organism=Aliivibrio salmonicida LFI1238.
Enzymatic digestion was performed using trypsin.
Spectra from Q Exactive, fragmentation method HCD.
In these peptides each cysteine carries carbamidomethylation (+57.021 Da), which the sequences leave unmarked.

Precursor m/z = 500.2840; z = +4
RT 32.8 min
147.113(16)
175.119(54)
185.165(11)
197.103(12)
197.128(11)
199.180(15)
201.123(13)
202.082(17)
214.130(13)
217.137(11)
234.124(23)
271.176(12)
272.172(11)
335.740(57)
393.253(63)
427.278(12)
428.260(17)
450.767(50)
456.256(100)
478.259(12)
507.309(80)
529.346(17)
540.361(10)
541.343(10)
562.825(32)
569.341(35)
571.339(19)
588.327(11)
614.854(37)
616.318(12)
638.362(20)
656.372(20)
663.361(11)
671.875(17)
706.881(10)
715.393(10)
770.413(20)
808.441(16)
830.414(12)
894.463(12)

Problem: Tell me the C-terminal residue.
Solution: R (arginine).

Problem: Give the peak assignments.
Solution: 175.119 [y1 +R]; 335.740 [y5^2]; 393.253 [y6^2 +D]; 450.767 [y7^2 +D]; 507.309 [y8^2 +L]; 571.339 [y9^2 +Q]; 614.854 [y10^2 +S]; 671.875 [y11^2 +N]; 715.393 [y12^2 +S]; 214.130 [b2 +GR]; 456.256 [b4 +IE]; 569.341 [b5 +I]; 656.372 [b6 +S]; 770.413 [b7 +N]; 427.278 [y3-NH3]; 540.361 [y4-NH3]; 562.825 [y9-NH3^2]; 663.361 [y11-NH3^2]; 706.881 [y12-NH3^2]; 197.103 [b2-NH3]; 638.362 [b6-H2O]; 428.260 [a4]; 541.343 [a5]; 201.123 [internal IS]; 202.082 [internal SN]

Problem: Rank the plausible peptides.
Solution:
#1 GRIEISNSQLDDLIIRR, very strong